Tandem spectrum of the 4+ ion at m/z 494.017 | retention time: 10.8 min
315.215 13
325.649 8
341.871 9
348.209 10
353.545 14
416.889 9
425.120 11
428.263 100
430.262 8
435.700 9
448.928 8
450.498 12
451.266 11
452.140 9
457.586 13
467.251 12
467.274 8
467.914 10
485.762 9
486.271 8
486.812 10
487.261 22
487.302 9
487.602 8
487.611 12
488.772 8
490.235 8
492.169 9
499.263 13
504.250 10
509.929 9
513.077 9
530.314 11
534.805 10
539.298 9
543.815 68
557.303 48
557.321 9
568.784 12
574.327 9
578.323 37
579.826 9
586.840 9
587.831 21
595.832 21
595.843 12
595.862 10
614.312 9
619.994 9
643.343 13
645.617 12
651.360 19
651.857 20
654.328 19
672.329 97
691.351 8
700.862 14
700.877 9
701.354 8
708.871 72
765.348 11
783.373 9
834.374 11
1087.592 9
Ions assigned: 428.263 = y4 | 557.303 = y5 | 672.329 = y6 | 543.815 = b10^2+ | 651.360 = b12^2+ | 708.871 = b13^2+ | 619.994 = b17^3+ | 539.298 = y5-H2O | 654.328 = y6-H2O | 783.373 = y7-NH3 | 435.700 = y8-NH3^2+ | 485.762 = b9-NH3^2+ | 534.805 = b10-H2O^2+ | 578.323 = b11-H2O^2+ | 651.857 = b12^2+ M+1
Rank 1: DKGDKKTITVSQDEGVRP (fairly confident, 90%)
Modified residues: none
Elemental formula: C82H141N25O31
Explained intensity: 50%
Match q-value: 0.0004
Neutral mass: 1972.039 Da
Residues the ladder does not order: D1-V10, S11-Q12, G15-R17

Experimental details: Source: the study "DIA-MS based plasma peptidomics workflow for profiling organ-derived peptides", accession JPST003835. The origin of the sample is Mus musculus. The study builds a DIA-MS peptidomics workflow for mouse plasma, using organ-derived peptides to make empirical spectral libraries. Peptide extracts from plasma and eleven organs were acquired by DDA and DIA, used to build libraries, and then applied to plasma DIA data. The experiment did not involve protease digestion of the sample. The data come from timsTOF HT.